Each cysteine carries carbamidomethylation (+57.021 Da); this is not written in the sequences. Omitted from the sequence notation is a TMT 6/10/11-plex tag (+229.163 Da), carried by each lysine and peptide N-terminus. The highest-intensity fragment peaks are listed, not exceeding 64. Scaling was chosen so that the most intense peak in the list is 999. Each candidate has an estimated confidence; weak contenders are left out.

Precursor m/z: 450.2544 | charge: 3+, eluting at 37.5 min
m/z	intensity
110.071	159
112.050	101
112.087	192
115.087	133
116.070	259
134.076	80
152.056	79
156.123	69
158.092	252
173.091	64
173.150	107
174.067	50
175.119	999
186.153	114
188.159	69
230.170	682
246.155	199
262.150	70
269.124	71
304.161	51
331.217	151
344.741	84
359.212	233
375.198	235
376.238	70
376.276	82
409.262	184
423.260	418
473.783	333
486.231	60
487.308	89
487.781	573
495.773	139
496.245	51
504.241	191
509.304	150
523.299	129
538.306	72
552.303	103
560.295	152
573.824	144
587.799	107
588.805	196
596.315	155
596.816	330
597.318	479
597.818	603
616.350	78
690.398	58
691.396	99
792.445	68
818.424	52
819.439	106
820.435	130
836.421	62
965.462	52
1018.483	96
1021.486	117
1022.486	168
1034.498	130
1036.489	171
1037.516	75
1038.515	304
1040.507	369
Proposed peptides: {"EKEEAER": "leaning", "EEKEEAR": "doubtful"}
The evidence is split between these peptides.
Observed mass: 1347.741 Da
Ion assignments (first sequence):
m/z 175.12: y1
m/z 304.16: y2
m/z 375.20: y3
m/z 504.24: y4
m/z 495.77: y6^2
m/z 359.21: b1
m/z 423.26: b3^2
m/z 487.78: b4^2
m/z 523.30: b5^2
m/z 158.09: y1-NH3
m/z 486.23: y4-H2O
m/z 331.22: a1
m/z 616.35: KEE internal
m/z 112.09: R-NH3 immonium
m/z 230.17: whole tag

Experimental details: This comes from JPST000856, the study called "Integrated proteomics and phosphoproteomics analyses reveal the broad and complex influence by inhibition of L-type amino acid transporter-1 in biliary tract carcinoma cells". Sampled organism(s): Homo sapiens. Digestion protease: trypsin. Acquisition was done on Q Exactive.